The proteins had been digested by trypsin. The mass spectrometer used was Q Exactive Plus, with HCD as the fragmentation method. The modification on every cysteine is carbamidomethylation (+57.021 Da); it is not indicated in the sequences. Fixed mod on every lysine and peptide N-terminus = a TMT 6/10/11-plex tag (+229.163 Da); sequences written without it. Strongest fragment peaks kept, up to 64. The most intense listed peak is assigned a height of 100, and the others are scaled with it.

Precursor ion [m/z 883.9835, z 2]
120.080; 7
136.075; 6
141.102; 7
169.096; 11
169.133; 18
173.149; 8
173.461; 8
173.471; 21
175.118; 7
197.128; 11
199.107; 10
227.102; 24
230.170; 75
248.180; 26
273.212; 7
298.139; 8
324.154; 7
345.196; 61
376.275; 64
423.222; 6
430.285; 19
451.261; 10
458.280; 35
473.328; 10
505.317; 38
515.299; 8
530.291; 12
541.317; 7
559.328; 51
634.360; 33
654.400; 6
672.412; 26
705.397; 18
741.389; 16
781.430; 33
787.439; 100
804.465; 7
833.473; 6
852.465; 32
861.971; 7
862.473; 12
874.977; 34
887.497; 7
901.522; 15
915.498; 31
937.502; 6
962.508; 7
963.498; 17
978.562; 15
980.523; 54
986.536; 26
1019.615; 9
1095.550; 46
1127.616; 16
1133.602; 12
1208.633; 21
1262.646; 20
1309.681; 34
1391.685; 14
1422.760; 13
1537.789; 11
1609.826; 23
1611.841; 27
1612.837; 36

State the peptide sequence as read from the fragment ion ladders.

With a charge of 2+, the precursor at m/z 883.9835 amounts to 1765.952 Da as a neutral molecule.

y ladder (C-terminus first), start = water + proton (19.018):
y1 376.275: +357.257 = K(+229.16)
y2 505.317: +129.042 = E
y3 634.360: +129.043 = E
y4 781.430: +147.070 = F
y5 852.465: +71.035 = A
y6 980.523: +128.058 = Q
y7 1095.550: +115.027 = D
y8 1208.633: +113.083 = L/I
y9 1309.681: +101.048 = T
y10 1422.760: +113.079 = L/I
Last y -> MH+ (whole peptide): 344.20 = D with the terminal +229.16

With a proton (1.007) as the starting point, the b ladder from the N-terminus reads:
b1 345.196: +344.189 = D with the terminal +229.16
b2 458.280: +113.084 = L/I
b3 559.328: +101.048 = T
b4 672.412: +113.084 = L/I
b5 787.439: +115.027 = D
b6 915.498: +128.059 = Q
b7 986.536: +71.038 = A
b8 1133.602: +147.066 = F
b9 1262.646: +129.044 = E
b10 1391.685: +129.039 = E
The gap from the last b ion to the whole peptide (MH+, less water) is 357.26, which corresponds to K(+229.16)

Match: DITIDQAFEEK, calculated mass 1765.950 Da. The mass differences alone cannot distinguish L from I.

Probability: 0.99
Marked peaks: y1 at 376.275, y2 at 505.317, y3 at 634.360, y4 at 781.430, y5 at 852.465, y6 at 980.523, y7 at 1095.550, y8 at 1208.633, y9 at 1309.681, y10 at 1422.760, b1 at 345.196, b2 at 458.280, b3 at 559.328, b4 at 672.412, b5 at 787.439, b6 at 915.498, b7 at 986.536, b8 at 1133.602, b9 at 1262.646, b10 at 1391.685, y6-H2O at 962.508, y6-NH3 at 963.498, b3-H2O at 541.317, b4-H2O at 654.400, a2 at 430.285, a6 at 887.497, precursor-H2O^2 at 874.977, imm(F) at 120.080, cleaved tag at 230.170